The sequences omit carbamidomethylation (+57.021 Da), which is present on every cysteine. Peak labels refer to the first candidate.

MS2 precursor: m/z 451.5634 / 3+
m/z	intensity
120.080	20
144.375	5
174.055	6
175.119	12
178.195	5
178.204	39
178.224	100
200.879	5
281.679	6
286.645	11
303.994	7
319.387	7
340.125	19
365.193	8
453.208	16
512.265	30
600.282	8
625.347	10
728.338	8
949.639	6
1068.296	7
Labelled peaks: 175.119 y1, 365.193 y2, 512.265 y3, 625.347 y4, 340.125 b3, 453.208 b4, 600.282 b5, 728.338 b6, 120.080 immonium F
Proposed peptide: DSHIFQLFW[Trp->Kynurenin]R (prob. 0.90)
Mods: oxidation to kynurenine on W9
Calculated monoisotopic mass: 1351.6673 Da
Intensity explained: 39%
Backbone bonds with an ion: 7 of 9
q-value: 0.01
From protein: E3 ubiquitin-protein ligase RNF213 (RNF213, Q63HN8)
Position in protein: 1229-1238
Observed mass: 1351.668 Da

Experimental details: Species of origin: Homo sapiens. The sample: strain: HEK293T; material: cells; genotype: mysterin RZ finger mutant (H4509A) overexpression; extract: K-ε-GG ubiquitin remnant peptide enrichment. Digestion was done with trypsin. Data were collected with HCD fragmentation on Orbitrap Fusion Lumos.